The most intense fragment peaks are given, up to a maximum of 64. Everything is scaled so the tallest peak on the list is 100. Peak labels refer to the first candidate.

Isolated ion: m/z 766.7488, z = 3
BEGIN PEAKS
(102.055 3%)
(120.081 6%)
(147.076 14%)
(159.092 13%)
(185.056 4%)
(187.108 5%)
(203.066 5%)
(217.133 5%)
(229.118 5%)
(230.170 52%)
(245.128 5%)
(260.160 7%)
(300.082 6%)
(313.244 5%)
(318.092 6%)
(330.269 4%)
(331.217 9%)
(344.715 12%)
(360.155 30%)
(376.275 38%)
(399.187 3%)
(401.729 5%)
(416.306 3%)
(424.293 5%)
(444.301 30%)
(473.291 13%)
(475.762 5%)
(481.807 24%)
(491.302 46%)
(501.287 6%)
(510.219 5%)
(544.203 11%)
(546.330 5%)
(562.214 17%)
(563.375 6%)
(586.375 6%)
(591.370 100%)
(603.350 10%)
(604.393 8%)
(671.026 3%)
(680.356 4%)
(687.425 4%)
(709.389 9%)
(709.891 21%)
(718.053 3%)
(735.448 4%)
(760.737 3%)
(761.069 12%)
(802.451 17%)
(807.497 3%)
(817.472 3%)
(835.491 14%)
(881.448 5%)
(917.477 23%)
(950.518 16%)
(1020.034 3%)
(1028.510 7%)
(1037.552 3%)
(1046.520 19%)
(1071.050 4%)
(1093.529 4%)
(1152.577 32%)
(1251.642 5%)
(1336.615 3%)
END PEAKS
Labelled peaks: -
Likeliest peptide: no confident match
Neutral mass: 2297.225 Da

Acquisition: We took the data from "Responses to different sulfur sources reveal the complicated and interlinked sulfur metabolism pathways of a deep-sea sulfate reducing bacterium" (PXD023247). This one is from Oceanidesulfovibrio marinus. Protease used: trypsin. For these measurements the instrument was Q Exactive Plus and fragmentation was done by HCD.